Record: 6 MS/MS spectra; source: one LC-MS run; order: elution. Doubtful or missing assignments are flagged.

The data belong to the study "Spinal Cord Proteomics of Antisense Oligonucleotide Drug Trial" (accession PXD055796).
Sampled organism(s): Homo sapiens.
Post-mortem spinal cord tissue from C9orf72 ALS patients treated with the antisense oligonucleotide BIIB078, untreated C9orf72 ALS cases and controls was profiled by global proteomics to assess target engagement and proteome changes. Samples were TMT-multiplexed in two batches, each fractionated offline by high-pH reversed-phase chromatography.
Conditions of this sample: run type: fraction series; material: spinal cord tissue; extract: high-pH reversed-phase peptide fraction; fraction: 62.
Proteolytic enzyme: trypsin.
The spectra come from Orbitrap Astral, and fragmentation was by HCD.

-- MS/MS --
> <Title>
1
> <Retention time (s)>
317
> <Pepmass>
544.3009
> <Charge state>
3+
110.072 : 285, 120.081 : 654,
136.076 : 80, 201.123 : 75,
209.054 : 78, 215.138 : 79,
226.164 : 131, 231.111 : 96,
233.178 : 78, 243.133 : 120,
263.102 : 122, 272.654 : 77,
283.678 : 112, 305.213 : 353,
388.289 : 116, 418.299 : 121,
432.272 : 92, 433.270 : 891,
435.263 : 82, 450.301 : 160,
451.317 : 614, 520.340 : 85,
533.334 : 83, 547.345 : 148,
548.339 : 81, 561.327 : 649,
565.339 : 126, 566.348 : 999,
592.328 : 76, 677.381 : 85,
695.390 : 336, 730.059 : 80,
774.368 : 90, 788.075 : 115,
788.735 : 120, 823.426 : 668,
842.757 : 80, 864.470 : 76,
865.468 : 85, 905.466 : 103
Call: not identified
Measured neutral mass: 1629.881 Da

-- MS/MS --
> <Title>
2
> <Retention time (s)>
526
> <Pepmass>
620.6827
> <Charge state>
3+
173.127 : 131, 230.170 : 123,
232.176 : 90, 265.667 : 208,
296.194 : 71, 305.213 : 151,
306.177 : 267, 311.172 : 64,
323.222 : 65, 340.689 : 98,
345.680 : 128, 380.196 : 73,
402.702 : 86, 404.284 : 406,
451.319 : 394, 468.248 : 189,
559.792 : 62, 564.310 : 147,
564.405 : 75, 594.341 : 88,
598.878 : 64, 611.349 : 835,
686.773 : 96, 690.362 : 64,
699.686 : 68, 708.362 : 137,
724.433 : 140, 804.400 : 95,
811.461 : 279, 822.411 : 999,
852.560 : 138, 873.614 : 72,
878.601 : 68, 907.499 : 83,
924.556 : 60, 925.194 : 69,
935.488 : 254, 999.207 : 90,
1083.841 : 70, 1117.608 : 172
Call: unidentified
Measured neutral mass: 1859.026 Da

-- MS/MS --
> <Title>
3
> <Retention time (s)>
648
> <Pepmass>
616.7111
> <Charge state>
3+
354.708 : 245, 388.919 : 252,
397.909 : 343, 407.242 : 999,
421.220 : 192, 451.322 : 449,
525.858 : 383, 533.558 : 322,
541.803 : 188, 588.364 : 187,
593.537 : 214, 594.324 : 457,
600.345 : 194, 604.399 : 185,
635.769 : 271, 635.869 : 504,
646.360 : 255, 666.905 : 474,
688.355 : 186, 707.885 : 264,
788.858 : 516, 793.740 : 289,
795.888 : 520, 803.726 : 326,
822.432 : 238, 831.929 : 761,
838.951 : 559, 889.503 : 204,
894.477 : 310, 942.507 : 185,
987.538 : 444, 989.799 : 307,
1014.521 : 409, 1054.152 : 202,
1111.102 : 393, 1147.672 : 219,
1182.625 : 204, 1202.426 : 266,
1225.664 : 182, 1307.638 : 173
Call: unidentified
Measured neutral mass: 1847.111 Da

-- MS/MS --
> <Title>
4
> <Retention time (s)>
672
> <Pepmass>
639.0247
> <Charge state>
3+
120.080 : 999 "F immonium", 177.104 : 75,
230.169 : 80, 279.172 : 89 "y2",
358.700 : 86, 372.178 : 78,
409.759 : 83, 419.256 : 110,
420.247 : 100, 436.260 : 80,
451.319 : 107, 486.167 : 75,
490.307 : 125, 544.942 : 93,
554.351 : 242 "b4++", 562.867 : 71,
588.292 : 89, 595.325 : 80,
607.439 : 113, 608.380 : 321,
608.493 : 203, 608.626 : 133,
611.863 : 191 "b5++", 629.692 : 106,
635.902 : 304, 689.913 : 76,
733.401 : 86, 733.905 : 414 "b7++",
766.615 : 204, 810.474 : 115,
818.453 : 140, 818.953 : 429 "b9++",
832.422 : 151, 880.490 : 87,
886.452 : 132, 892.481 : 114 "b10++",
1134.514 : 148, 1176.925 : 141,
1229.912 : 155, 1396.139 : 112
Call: (tmtpro)-EK(tmtpro)LQDEDLGFL [65%]; alternatively something unlisted [35%]
Measured neutral mass: 1914.052 Da

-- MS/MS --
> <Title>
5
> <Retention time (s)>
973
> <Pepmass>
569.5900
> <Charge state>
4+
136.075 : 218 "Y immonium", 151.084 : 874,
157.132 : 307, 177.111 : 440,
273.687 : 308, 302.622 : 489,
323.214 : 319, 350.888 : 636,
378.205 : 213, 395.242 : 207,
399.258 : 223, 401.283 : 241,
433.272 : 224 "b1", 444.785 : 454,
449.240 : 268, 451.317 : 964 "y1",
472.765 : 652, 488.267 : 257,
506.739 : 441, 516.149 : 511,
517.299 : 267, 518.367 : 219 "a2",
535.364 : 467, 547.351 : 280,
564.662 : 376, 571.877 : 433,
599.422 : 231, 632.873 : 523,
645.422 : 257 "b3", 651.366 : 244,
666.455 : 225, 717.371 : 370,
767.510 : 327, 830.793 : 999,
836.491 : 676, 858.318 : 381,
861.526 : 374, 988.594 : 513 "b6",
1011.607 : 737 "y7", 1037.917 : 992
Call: (tmtpro)-QLVLETLYALTSSTK(tmtpro) [60%]; alternatively something unlisted [40%]
Measured neutral mass: 2274.331 Da

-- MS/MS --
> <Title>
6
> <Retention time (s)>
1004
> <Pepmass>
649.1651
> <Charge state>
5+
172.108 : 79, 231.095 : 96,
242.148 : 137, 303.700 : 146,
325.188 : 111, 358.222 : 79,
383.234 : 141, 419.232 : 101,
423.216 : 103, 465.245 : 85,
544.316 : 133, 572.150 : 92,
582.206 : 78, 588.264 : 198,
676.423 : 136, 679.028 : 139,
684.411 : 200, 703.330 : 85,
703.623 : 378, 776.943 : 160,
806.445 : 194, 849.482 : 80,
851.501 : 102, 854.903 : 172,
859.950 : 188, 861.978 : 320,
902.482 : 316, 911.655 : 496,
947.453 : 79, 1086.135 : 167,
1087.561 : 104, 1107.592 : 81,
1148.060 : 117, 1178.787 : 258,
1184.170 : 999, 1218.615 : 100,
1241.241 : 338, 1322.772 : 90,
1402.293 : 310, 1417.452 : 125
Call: no reliable match
Measured neutral mass: 3240.789 Da